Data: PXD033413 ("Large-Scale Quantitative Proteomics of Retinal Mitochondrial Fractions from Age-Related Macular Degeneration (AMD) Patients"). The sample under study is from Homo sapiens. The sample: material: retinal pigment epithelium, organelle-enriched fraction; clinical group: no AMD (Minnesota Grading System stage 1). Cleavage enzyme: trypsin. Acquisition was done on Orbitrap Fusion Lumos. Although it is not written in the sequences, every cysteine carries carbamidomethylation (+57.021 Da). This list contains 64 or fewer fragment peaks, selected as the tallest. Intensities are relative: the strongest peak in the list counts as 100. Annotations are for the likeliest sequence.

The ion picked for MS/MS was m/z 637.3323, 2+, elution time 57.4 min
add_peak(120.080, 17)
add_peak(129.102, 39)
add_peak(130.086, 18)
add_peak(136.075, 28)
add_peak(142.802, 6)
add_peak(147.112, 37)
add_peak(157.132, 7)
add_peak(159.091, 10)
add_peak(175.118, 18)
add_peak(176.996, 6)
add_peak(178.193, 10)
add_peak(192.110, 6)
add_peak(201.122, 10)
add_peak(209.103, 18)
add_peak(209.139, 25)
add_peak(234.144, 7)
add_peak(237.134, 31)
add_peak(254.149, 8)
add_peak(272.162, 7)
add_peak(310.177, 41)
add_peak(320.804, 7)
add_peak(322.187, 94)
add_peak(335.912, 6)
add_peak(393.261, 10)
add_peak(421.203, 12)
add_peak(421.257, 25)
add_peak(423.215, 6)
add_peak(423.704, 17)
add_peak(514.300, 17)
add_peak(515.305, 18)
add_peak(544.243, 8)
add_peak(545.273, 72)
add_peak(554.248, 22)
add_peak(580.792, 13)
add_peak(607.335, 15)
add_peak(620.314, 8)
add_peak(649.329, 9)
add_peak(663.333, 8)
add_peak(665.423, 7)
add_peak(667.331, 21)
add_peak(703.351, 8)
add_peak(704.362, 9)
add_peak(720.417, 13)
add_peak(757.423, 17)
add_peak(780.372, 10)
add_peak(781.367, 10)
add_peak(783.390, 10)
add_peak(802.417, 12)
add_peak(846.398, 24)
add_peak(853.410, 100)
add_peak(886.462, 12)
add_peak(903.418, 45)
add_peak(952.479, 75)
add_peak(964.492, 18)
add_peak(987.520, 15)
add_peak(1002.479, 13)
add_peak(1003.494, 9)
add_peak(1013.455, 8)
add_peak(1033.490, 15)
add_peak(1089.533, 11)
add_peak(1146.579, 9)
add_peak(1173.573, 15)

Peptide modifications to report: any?
None.

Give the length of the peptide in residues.
Number of residues: 10.

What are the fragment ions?
  129.102 y1-H2O
  130.086 y1-NH3
  136.075 imm Y
  147.112 y1
  157.132 a2
  159.091 imm W
  209.103 internal AH
  209.139 internal HV-CO
  237.134 internal HV
  310.177 y2
  322.187 b3
  393.261 a4
  421.203 y3-H2O
  421.257 b4
  423.215 internal HVW
  544.243 internal WLDE
  545.273 y8²⁺
  554.248 y4
  580.792 y9²⁺
  607.335 b5
  667.331 y5
  720.417 b6
  853.410 y6
  952.479 y7
  964.492 b8
  1089.533 y8

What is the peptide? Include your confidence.
LAHVWLDEYK, 99%

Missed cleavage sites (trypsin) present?
Count: 0.

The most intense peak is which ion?
m/z 853.410 is assigned as y6, that is, the last 6 residues (WLDEYK), charge 1+.

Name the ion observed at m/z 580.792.
mz=580.792; ion=y9²⁺; description=the last 9 residues (AHVWLDEYK), charge 2+